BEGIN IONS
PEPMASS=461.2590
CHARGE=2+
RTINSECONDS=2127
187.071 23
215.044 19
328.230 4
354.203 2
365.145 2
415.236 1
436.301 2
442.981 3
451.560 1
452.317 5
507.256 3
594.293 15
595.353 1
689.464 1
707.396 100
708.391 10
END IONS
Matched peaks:
507.26,y5
594.29,y6
707.40,y7
354.20,y7++
328.23,b3
708.39,y7 isotope
Suggested sequence: TILSAASMK
Match confidence: 90%
Close rivals: nothing close
Formula: C39H72N10O13S
Theoretical neutral mass: 920.5001 Da
Precursor mass error: +3.6 ppm
Explained intensity: 70%
Bonds covered: 3 of 8
Precursor neutral mass: 920.503 Da

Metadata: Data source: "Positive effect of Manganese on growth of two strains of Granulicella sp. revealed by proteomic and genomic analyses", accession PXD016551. Sample source (organism): Granulicella sp. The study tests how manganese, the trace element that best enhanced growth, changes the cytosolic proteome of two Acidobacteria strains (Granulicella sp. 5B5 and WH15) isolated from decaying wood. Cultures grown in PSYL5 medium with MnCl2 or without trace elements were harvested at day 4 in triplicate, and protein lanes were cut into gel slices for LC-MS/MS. Sample conditions: strain: 5B5; genome: CP046444; material: cells (cytosolic protein extract); time: day 4 of growth; medium: PSYL5 medium. The protease here was trypsin. MS2 spectra: CID, acquired on LTQ Orbitrap Velos.